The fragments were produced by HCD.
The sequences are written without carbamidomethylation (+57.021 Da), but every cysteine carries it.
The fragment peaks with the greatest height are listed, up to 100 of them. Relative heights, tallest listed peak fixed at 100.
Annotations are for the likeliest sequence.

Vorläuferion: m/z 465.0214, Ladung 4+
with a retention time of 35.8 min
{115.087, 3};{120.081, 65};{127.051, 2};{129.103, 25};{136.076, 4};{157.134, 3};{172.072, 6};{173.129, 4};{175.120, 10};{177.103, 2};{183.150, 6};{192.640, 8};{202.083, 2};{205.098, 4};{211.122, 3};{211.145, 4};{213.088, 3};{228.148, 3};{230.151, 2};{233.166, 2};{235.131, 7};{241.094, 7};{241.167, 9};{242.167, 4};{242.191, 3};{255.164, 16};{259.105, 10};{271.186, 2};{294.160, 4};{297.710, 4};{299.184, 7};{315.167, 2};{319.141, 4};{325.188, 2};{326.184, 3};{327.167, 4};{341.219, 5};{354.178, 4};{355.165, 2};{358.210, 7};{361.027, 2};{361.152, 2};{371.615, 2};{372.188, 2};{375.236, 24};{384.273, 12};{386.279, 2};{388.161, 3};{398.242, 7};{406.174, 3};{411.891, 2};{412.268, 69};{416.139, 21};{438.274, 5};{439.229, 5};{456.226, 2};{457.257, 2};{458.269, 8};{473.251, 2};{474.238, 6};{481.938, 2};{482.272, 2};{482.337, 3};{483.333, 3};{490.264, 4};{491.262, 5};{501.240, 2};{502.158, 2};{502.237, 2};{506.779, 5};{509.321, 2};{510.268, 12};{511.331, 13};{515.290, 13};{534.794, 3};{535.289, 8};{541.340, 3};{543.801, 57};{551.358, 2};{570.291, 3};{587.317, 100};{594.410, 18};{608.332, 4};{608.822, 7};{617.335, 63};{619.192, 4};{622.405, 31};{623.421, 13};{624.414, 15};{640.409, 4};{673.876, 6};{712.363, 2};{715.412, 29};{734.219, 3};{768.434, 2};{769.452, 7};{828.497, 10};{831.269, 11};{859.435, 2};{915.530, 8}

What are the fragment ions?
175.120 = y1 | 375.236 = y3 | 490.264 = y4 | 587.317 = y5 | 294.160 = y5++ | 715.412 = y6 | 358.210 = y6++ | 915.530 = y8 | 458.269 = y8++ | 543.801 = y10++ | 617.335 = y11++ | 411.891 = y11+++ | 673.876 = y12++ | 481.938 = y13+++ | 230.151 = b2 | 511.331 = b5 | 624.414 = b6 | 828.497 = b8 | 515.290 = b10++ | 570.291 = y5-NH3 | 534.794 = y10-H2O++ | 535.289 = y10-NH3++ | 608.332 = y11-H2O++ | 608.822 = y11-NH3++ | 506.779 = b10-NH3++ | 483.333 = a5 | 172.072 = int GN | 177.103 = int FG-CO | 183.150 = int IP-CO | 202.083 = int NS | 205.098 = int FG | 211.145 = int IP | 213.088 = int PD | 241.094 = int GNS-H2O | 259.105 = int GNS | 315.167 = int NSL | 319.141 = int FGN | 372.188 = int GNSL | 406.174 = int FGNS | 120.081 = immonium F | 482.272 = y13+++ isotope

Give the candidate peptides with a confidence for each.
TKAIPLFGNSLKPDSLR - 0.99

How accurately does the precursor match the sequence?
m/z calculated: 465.0203. Resulting error: +2.4 ppm.

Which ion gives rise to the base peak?
Peak at m/z 587.317, assigned y5: the last 5 residues (PDSLR), charge 1+.